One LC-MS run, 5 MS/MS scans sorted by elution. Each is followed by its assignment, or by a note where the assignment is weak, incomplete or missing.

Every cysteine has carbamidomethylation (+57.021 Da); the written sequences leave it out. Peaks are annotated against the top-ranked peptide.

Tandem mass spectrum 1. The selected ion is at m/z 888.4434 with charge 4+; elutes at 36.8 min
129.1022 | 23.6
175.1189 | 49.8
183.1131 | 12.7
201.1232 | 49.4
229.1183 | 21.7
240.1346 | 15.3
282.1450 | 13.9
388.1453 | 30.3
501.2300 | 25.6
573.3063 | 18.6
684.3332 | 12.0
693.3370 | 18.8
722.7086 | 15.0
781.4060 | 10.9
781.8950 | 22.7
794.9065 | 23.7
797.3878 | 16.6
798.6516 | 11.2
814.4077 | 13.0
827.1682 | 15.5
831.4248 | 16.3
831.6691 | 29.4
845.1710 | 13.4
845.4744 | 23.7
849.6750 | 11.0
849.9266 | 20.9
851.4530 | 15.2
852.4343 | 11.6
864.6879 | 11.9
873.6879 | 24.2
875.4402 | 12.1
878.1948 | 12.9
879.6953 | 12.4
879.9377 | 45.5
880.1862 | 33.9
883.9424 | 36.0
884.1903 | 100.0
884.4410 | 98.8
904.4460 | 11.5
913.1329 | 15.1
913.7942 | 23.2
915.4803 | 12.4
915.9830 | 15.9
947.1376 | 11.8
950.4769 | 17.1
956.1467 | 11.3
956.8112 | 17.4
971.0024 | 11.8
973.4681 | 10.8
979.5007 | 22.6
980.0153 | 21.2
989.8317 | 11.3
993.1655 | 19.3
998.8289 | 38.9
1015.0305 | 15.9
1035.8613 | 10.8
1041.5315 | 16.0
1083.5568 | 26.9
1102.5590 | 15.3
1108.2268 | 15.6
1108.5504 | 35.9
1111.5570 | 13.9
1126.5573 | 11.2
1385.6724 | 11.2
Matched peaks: 175.1189 y1+ | 201.1232 a2+ | 229.1183 b2+ | 282.1450 b3-H2O+ | 573.3063 y9++ | 684.3332 b12-H2O++ | 693.3370 b12++ | 722.7086 y19+++ | 794.9065 y14++ | 797.3878 b14++ | 831.4248 y29++++ | 831.6691 y29++++ 13C | 851.4530 y15++ | 883.9424 precursor-H2O++++ | 884.1903 precursor-NH3++++ | 884.4410 precursor-NH3++++ 13C | 913.1329 y24+++ | 915.4803 y16++ | 915.9830 y16++ 13C | 956.1467 y25+++ | 971.0024 y17-NH3++ | 973.4681 b17-NH3++ | 979.5007 y17++ | 998.8289 y26+++ | 1015.0305 y18++ | 1041.5315 y27+++ | 1083.5568 y19++ | 1108.2268 y29+++ | 1385.6724 b12+
Best hit: EVAEKQEATRQDHAQQLATAAEEREASLRER
Match confidence: highly likely
Backbone bonds with an ion: 13 of 30; Residues whose order the peaks leave open: E1-V2, A3-E4, A8-D12, A18-E22, E23-E30

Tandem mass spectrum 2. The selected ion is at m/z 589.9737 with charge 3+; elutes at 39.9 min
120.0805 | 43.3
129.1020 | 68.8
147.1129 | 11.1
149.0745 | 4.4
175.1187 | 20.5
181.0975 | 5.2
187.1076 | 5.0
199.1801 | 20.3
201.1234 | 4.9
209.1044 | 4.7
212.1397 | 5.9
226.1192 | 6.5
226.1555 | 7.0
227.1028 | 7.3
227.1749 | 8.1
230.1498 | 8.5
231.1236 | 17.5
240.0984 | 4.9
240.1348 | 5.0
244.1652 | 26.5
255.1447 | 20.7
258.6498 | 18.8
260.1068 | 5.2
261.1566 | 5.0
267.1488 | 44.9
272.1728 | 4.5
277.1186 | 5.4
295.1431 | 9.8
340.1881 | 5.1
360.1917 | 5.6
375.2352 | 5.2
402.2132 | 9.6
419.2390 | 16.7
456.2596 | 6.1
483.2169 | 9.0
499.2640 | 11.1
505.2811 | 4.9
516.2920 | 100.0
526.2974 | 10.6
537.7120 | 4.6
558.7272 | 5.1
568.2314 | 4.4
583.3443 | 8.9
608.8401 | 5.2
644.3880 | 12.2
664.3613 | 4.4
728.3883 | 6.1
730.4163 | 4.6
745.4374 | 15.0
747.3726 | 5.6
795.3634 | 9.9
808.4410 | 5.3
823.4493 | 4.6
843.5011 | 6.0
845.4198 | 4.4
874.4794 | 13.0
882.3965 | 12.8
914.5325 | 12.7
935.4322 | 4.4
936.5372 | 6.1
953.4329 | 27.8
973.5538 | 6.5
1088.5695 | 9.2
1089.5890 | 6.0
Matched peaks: 120.0805 immonium F | 175.1187 y1+ | 212.1397 int TK-H2O | 226.1555 int KP | 230.1498 int TK | 258.6498 y4++ | 267.1488 a2+ | 277.1186 int FE | 295.1431 b2+ | 402.2132 y3-NH3+ | 419.2390 y3+ | 499.2640 y4-NH3+ | 516.2920 y4+ | 608.8401 y10++ | 644.3880 y5+ | 664.3613 y11-NH3++ | 728.3883 y12-H2O++ | 745.4374 y6+ | 795.3634 b6+ | 874.4794 y7+ | 973.5538 y8+ | 1088.5695 y9+
Best hit: FFEQKDVETKPPFR
Match confidence: almost certain
Backbone bonds with an ion: 10 of 13; Residues whose order the peaks leave open: E3-Q4, P12-F13

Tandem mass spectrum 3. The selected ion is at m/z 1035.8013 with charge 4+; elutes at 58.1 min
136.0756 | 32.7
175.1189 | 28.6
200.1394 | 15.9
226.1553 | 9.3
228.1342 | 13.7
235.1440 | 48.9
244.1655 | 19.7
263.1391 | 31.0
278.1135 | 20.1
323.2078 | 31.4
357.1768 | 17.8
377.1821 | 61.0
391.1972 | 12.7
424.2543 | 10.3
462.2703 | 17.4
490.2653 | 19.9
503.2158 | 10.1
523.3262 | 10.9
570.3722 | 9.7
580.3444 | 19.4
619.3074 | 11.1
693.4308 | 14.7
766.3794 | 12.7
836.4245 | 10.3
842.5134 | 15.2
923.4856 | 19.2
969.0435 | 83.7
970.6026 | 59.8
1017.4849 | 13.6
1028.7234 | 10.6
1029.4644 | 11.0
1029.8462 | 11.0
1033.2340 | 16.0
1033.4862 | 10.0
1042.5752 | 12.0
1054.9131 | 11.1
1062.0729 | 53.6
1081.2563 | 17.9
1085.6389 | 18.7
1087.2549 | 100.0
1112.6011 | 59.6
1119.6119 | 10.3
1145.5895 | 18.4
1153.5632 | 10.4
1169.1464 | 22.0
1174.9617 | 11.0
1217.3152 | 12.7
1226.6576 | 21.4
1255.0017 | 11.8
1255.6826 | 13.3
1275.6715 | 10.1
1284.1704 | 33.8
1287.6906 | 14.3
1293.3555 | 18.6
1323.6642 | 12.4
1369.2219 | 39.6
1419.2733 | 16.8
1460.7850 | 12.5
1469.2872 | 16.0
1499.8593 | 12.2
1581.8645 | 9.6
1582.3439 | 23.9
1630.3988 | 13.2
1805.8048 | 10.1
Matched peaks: 136.0756 immonium Y | 175.1189 y1+ | 200.1394 y3-NH3++ | 226.1553 int PK | 228.1342 int NI | 235.1440 a2+ | 263.1391 b2+ | 278.1135 int YN | 323.2078 int PPK | 357.1768 int NIE | 377.1821 b3+ | 391.1972 int YNI | 424.2543 int PPKT | 462.2703 a4+ | 490.2653 b4+ | 523.3262 int PPKTV | 580.3444 int PPKTVG | 619.3074 b5+ | 766.3794 b6+ | 842.5134 y7+ | 969.0435 y16++ | 970.6026 y8+ | 1054.9131 y28+++ | 1062.0729 y18++ | 1085.6389 y9+ | 1087.2549 y29+++ | 1112.6011 y19++ | 1169.1464 y20++ | 1217.3152 y32+++ | 1226.6576 y21++ | 1255.0017 y33+++ | 1275.6715 y22-NH3++ | 1284.1704 y22++ | 1369.2219 y24++ | 1460.7850 y26-NH3++ | 1469.2872 y26++ | 1581.8645 y28++ | 1630.3988 y29++
Best hit: VYNIEFNPPKTVGIDDLTGEPLIQREDDKPETVIKR selected as M+1
Match confidence: highly likely
Backbone bonds with an ion: 19 of 35; Residues whose order the peaks leave open: V1-Y2, P9-K10, T11-V12, G13-I14, G19-E20, P21-D27, P30-K35

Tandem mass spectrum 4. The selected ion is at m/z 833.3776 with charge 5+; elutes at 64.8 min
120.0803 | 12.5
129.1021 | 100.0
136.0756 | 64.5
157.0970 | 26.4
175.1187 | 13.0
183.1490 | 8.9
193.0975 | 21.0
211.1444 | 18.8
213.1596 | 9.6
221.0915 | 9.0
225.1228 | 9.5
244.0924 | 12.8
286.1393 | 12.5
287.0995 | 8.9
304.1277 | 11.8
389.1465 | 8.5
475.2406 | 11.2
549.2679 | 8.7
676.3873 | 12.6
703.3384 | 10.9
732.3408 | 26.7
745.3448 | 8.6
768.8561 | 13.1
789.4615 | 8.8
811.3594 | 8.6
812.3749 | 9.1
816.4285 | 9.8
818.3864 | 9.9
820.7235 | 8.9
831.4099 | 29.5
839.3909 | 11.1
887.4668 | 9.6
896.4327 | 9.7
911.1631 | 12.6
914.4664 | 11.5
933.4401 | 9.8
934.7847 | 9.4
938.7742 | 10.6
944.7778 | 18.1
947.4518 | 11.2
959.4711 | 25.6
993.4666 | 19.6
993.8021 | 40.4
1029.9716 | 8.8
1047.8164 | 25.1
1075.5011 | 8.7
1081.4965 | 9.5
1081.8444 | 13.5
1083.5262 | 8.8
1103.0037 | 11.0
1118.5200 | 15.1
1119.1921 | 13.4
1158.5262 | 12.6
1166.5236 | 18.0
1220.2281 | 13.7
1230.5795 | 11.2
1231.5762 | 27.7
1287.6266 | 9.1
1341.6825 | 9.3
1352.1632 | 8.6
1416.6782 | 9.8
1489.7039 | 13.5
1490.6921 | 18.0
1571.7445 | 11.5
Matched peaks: 120.0803 immonium F | 129.1021 a2+ | 136.0756 immonium Y | 157.0970 b2+ | 175.1187 y1+ | 193.0975 int GY-CO | 221.0915 int GY | 244.0924 int DQ | 286.1393 b3+ | 287.0995 int GND | 475.2406 y3+ | 732.3408 y5+ | 820.7235 y18+++ | 831.4099 y6+ | 959.4711 y7+ | 993.4666 y22+++ | 993.8021 y22+++ 13C | 1047.8164 y23+++ | 1081.4965 y24+++ | 1166.5236 y17++ | 1230.5795 y18++ | 1489.7039 y22++
Best hit: GVEGYGNDQTYFEEIKQFYYRDEFSHQVQEWNR selected as M+1
Match confidence: about even
Alternative assignments: GVEGYGN[Deamidated]DQTYFEEIKQFYYRDEFSHQVQEWNR - less likely; GVEGYGNDQ[Deamidated]TYFEEIKQFYYRDEFSHQVQEWNR - less likely

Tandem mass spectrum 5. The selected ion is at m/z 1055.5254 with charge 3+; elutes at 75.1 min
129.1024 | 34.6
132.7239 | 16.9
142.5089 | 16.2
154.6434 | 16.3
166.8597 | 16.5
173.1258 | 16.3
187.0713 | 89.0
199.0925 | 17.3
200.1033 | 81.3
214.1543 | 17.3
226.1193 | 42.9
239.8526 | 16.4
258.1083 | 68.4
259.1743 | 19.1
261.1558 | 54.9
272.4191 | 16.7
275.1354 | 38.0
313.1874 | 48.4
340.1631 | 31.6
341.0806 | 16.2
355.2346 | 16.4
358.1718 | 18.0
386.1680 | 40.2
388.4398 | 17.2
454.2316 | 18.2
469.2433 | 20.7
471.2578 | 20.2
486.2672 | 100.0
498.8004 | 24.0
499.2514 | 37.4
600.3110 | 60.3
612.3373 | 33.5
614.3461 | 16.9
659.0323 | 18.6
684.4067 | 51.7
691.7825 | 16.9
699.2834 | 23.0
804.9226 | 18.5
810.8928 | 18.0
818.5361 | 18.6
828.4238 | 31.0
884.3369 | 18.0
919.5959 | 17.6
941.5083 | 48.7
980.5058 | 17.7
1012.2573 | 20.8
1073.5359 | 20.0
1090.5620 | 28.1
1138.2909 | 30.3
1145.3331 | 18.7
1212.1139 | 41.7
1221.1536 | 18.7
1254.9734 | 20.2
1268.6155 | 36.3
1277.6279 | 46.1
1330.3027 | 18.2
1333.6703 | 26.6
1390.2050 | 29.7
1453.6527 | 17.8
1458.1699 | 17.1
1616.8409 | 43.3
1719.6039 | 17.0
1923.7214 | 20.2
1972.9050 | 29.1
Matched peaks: 129.1024 y1-H2O+ | 187.0713 b2+ | 258.1083 b3+ | 261.1558 y2+ | 313.1874 int AQL | 340.1631 int NPQ | 355.2346 int QLL | 358.1718 a4+ | 386.1680 b4+ | 469.2433 y4-NH3+ | 471.2578 y8++ | 486.2672 y4+ | 499.2514 b5+ | 600.3110 y5+ | 612.3373 b6+ | 828.4238 y7+ | 941.5083 y8+ | 1268.6155 y22-NH3++ | 1333.6703 y23++ | 1390.2050 y24++ | 1616.8409 y14+
Best hit: GEAQLLMNEFESAKGDFEKVLEVNPQNK
Match confidence: highly likely
Backbone bonds with an ion: 11 of 27; Residues whose order the peaks leave open: G1-E2, M7-K14, G15-V20, E22-V23, P25-Q26, N27-K28

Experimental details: Sample from Homo sapiens. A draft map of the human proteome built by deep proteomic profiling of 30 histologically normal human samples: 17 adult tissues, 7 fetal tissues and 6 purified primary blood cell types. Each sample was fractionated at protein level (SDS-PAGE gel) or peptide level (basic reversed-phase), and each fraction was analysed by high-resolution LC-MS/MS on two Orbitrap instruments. Sample details: clinical group: histologically normal; time: fetal; material: ovary; extract: basic reversed-phase peptide fractionation; method: basic reversed-phase fractionation, LTQ Orbitrap Elite; fraction: 19. Proteolysis: trypsin. Dissociation method: HCD.